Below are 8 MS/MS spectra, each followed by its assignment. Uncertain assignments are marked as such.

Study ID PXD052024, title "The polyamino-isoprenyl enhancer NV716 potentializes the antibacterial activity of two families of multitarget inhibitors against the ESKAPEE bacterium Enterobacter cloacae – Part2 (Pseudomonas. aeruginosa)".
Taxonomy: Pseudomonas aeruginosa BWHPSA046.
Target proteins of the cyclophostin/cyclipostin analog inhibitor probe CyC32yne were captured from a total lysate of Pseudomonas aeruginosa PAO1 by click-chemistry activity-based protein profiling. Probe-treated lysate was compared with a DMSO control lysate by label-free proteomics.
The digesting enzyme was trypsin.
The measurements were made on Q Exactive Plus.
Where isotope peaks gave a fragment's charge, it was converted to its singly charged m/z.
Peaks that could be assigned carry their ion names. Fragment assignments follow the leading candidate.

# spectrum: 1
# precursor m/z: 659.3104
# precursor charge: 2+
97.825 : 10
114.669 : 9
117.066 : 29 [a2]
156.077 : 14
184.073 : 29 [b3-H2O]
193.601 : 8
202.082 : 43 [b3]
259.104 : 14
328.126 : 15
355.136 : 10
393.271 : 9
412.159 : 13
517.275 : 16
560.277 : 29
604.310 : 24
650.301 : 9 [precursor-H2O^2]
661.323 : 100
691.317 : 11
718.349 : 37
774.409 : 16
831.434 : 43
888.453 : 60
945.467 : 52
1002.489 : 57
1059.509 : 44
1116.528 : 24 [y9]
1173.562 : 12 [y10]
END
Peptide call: GSGVQFYGYPDK
Match confidence: less likely, 25%

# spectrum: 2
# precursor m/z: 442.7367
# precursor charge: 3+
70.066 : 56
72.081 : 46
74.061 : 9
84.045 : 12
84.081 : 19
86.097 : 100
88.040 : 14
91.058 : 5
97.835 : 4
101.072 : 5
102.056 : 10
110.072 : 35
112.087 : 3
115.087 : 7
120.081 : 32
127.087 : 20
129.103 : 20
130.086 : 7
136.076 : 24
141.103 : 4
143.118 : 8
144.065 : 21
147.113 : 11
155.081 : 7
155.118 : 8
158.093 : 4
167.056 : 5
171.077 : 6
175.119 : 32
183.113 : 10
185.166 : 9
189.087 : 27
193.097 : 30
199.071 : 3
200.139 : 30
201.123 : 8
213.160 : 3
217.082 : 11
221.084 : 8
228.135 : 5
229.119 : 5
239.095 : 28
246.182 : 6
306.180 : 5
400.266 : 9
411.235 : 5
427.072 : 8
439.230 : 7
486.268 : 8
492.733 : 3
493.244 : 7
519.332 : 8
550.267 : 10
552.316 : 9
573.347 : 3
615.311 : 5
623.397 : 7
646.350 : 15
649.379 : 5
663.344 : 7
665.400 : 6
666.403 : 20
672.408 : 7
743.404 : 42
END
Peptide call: unknown

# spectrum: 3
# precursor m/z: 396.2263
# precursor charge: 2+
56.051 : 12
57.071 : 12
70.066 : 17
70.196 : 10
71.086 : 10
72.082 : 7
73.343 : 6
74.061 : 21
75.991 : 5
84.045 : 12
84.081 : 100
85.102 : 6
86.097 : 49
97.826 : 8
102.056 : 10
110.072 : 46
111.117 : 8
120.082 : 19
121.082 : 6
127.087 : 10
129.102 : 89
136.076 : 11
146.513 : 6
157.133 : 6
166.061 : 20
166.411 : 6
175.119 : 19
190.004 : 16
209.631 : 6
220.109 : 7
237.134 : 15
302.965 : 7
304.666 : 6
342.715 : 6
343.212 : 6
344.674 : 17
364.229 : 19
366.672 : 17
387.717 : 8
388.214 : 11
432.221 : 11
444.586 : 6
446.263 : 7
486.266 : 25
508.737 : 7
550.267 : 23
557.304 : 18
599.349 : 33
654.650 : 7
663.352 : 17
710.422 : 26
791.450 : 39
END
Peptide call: no peptide assigned

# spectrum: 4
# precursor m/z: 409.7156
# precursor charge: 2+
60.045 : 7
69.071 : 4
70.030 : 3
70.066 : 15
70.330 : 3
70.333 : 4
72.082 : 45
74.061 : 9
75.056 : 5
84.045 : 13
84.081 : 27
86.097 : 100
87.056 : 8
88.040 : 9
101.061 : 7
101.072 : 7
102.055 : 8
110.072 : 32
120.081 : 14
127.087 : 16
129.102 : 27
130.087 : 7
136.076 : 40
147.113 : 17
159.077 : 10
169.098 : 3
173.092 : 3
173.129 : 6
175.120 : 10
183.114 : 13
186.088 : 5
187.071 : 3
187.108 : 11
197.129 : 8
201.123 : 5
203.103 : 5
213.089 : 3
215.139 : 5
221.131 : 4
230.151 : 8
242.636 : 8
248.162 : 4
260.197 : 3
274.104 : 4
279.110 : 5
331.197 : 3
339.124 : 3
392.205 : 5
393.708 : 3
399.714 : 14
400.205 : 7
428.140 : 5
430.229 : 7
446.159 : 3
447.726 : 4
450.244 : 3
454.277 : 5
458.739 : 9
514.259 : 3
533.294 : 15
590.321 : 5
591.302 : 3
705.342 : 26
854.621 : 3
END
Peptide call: unassigned

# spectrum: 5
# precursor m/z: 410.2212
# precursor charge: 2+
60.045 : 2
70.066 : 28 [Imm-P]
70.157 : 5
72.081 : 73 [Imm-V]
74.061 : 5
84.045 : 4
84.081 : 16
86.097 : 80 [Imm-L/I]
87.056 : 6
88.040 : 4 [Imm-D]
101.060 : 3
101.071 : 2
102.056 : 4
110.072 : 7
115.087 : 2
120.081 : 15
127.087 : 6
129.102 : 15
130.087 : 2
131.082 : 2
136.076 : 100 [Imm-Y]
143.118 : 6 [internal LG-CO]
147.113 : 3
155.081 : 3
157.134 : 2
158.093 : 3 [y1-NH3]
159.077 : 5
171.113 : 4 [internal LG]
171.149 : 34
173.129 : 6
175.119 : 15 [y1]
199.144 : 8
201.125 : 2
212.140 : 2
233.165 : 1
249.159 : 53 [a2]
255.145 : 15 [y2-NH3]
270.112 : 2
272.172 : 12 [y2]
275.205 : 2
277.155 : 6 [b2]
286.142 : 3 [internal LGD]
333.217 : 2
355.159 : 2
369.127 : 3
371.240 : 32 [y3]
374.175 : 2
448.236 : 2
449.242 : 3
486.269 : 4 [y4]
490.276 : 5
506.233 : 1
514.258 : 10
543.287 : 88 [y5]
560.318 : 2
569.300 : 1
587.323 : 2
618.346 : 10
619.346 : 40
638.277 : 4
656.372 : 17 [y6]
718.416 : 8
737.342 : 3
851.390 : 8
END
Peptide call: YLGDVPR
Match confidence: highly likely, 95%

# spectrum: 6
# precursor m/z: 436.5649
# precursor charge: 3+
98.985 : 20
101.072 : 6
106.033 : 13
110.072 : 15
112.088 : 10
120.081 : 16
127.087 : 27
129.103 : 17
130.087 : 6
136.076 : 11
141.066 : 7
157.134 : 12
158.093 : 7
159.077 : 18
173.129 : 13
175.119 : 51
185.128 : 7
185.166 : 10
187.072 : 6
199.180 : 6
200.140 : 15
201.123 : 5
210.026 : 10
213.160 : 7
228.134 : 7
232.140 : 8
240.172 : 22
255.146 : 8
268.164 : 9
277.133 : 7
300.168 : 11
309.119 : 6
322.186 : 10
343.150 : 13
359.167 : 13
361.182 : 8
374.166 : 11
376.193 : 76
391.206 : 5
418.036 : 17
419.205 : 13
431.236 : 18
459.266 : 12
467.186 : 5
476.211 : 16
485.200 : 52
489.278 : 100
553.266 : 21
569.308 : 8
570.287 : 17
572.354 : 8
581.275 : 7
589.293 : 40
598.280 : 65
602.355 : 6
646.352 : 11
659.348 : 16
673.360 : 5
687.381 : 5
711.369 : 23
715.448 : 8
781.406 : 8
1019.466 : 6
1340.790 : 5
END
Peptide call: unidentified

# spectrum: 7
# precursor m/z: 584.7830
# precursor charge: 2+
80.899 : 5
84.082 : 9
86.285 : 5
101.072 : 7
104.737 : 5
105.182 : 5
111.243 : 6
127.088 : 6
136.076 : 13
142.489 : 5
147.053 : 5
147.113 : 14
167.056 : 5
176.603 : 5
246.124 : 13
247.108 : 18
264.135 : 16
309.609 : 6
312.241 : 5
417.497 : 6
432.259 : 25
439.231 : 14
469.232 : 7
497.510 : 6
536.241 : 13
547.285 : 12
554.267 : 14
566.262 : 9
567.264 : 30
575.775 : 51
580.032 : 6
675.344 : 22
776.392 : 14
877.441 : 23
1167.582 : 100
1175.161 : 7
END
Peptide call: no reliable match

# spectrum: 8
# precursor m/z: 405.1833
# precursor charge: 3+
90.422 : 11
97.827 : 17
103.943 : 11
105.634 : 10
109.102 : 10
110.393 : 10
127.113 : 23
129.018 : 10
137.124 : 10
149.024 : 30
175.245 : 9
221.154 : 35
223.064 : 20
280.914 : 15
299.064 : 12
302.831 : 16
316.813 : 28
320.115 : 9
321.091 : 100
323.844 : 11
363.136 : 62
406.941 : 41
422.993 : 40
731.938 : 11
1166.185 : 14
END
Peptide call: unassigned